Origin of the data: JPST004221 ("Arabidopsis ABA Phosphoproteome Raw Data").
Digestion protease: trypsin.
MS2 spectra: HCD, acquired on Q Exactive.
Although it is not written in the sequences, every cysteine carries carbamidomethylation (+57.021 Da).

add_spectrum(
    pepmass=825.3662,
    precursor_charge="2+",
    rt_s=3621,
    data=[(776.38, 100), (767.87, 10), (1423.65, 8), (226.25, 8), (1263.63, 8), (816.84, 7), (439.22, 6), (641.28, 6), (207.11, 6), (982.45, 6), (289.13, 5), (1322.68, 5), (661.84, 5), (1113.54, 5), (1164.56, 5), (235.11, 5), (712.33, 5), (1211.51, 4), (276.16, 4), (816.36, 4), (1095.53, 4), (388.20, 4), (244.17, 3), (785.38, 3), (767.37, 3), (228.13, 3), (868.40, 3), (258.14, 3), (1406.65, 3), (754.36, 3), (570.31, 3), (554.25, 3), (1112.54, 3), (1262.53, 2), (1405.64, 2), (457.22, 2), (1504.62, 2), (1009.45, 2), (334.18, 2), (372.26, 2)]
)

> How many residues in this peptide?
Residue count: 13.

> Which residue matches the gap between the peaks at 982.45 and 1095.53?
A residue mass of 113.08, that of leucine or isoleucine (L/I), matches the observed gap of 113.08.

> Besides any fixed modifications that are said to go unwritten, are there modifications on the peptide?
Yes. Modification list: phosphorylation on S4.

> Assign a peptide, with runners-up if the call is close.
KCVS[Phospho]LNNLSDYEK - 99%

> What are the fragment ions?
LN internal at 228.13 | y2-H2O at 258.14 | y2 at 276.16 | b2 at 289.13 | b3 at 388.20 | y3 at 439.22 | b4-H3PO4 at 457.22 | y4 at 554.25 | b5-H3PO4 at 570.31 | y5 at 641.28 | y12-H3PO4^2 at 712.33 | y6 at 754.36 | prec-H3PO4^2 at 776.38 | prec-H2O^2 at 816.36 | y7 at 868.40 | y8 at 982.45 | b8 at 1009.45 | y9 at 1095.53 | b10-H3PO4 at 1113.54 | y10-H3PO4 at 1164.56 | b10 at 1211.51 | y10 at 1262.53 | y11-H3PO4 at 1263.63 | b12-H3PO4 at 1405.64 | b12-H3PO4 13C at 1406.65 | y12-H3PO4 at 1423.65

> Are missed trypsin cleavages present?
Yes, 1: after K1.

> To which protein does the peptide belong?
(thale cress) hypothetical protein (At1g19000, A0A178W7J9), residues 36 to 48 (not unique: other genes encoding it, 1).